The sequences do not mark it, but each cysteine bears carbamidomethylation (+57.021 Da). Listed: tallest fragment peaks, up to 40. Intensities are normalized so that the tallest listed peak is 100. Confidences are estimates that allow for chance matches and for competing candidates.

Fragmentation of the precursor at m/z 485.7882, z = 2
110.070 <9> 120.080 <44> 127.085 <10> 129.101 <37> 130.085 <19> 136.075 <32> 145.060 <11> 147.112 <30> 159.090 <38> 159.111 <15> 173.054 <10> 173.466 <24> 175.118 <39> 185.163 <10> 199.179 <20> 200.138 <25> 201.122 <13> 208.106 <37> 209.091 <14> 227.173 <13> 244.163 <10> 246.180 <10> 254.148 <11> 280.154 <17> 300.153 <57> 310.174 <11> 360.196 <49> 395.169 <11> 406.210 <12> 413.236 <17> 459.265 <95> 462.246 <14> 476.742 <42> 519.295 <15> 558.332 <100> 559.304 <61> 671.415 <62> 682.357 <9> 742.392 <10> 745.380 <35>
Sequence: ADILVVGAGR [0.99]
Calculated monoisotopic mass: 969.5607 Da
Error: +1.2 ppm
Matched intensity: 38%
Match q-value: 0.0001
Observed mass: 969.562 Da
Annotation: y1+ at 175.118; b3+ at 300.153; y4+ at 360.196; b4+ at 413.236; y5+ at 459.265; y6+ at 558.332; y7+ at 671.415

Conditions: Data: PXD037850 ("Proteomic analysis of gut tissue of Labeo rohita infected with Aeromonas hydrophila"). Source species: Labeo rohita. Protease for the digest: trypsin. Precursors were fragmented using HCD; instrument: Orbitrap Fusion.